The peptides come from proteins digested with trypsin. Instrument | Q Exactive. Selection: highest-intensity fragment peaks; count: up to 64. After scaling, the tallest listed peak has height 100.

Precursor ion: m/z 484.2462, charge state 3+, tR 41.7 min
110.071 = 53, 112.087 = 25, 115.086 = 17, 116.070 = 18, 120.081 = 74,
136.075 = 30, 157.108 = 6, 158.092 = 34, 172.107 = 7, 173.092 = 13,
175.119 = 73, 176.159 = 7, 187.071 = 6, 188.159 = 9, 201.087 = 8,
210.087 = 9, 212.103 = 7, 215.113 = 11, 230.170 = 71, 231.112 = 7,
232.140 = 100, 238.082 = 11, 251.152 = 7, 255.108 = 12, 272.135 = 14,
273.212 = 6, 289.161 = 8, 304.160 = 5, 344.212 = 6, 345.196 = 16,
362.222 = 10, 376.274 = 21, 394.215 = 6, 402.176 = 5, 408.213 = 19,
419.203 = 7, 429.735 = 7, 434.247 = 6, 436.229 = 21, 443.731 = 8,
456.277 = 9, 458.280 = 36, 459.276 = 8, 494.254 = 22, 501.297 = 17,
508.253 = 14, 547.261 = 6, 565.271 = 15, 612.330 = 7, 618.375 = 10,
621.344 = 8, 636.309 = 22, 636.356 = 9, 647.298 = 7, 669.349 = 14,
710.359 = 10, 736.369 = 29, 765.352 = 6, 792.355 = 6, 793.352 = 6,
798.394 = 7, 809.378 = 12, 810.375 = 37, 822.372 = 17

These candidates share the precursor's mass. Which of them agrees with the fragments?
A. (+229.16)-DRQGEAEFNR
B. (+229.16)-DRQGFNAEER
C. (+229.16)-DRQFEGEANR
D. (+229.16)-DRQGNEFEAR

Choice A, (+229.16)-DRQGEAEFNR. Matched fragment ions of the b and y series: 13 for A, 7 for B, 6 for C and 6 for D.

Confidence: 99%
Ions assigned: imm. R-NH3 at 112.087; imm. F at 120.081; y1-H2O at 157.108; y1-NH3 at 158.092; y1 at 175.119; whole tag at 230.170; b2²⁺ at 251.152; y2-NH3 at 272.135; y2 at 289.161; b1 at 345.196; b5²⁺ at 408.213; y3-NH3 at 419.203; y3 at 436.229; b6²⁺ at 443.731; b2 at 501.297; b7²⁺ at 508.253; y4-H2O at 547.261; y4 at 565.271; b3-NH3 at 612.330; y5 at 636.309; b4-NH3 at 669.349; y6 at 765.352; b5-NH3 at 798.394; y7 at 822.372